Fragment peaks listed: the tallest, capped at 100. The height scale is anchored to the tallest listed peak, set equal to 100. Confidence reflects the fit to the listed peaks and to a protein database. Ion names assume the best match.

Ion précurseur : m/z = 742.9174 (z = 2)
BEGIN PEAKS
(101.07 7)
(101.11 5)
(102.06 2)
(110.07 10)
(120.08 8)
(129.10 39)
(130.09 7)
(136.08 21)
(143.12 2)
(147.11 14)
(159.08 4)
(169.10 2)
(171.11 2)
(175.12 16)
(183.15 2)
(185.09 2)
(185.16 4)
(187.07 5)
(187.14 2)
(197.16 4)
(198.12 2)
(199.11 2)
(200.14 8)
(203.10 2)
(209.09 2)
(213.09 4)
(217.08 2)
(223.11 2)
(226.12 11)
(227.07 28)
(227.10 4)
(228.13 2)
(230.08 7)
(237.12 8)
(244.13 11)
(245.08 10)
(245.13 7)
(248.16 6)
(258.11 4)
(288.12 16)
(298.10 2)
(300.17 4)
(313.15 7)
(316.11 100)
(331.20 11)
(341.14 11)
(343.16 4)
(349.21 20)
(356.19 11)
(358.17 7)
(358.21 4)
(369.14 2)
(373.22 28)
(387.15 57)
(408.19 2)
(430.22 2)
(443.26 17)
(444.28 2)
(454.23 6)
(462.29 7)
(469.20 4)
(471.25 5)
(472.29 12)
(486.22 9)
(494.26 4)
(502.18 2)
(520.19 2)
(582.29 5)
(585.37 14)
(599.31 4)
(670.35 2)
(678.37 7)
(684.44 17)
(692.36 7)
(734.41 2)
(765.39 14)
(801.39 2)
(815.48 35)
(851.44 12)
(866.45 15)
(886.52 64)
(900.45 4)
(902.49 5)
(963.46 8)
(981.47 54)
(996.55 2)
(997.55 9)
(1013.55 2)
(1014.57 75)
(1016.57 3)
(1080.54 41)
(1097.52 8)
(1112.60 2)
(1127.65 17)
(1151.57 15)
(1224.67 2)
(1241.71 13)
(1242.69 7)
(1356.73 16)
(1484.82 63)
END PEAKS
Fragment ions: [(101.07, "imm. Q"), (101.11, "a1"), (175.12, "y1"), (226.12, "b2-18"), (227.10, "b2-17"), (244.13, "b2"), (341.14, "b3-17"), (343.16, "DNI internal"), (356.19, "y3-17"), (358.17, "b3"), (373.22, "y3"), (443.26, "a4"), (454.23, "b4-17"), (471.25, "b4"), (472.29, "y4"), (582.29, "b5-17"), (585.37, "y5"), (599.31, "b5"), (670.35, "b6"), (684.44, "y6"), (734.41, "precursor-17(2+)"), (801.39, "b7"), (815.48, "y7"), (886.52, "y8"), (900.45, "b8"), (996.55, "y9-18"), (997.55, "y9-17"), (1013.55, "b9"), (1014.57, "y9"), (1112.60, "b10"), (1127.65, "y10"), (1224.67, "y11-17"), (1241.71, "y11"), (1356.73, "y12"), (1484.82, "precursor")]
Putative peptide: KDNIQAMVIVPTR
Chance of being right: 99%
Monoisotopic mass: 1483.8181 Da
Error: +1.5 ppm
Matched intensity: 43%
Backbone bonds with an ion: 11 of 12
Observed mass: 1483.820 Da

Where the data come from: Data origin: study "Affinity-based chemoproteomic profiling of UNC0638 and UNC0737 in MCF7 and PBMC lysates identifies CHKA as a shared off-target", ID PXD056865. The sample is from Homo sapiens. Affinity-based chemoproteomics was used to find protein targets of the G9a/GLP inhibitor UNC0638 and its inactive control UNC0737. A biotinylated UNC0638 analogue on streptavidin beads enriched binders from MCF7 or PBMC lysates pre-incubated with DMSO, UNC0638 or UNC0737 as competitors. Recorded for this sample: strain: MCF7; material: whole cell lysate; extract: affinity pull-down on immobilised UNC0965 (biotinylated UNC0638). Protease used: trypsin. Recorded on Q Exactive. Fragment peaks have been charge-reduced to 1+ wherever their charge could be determined.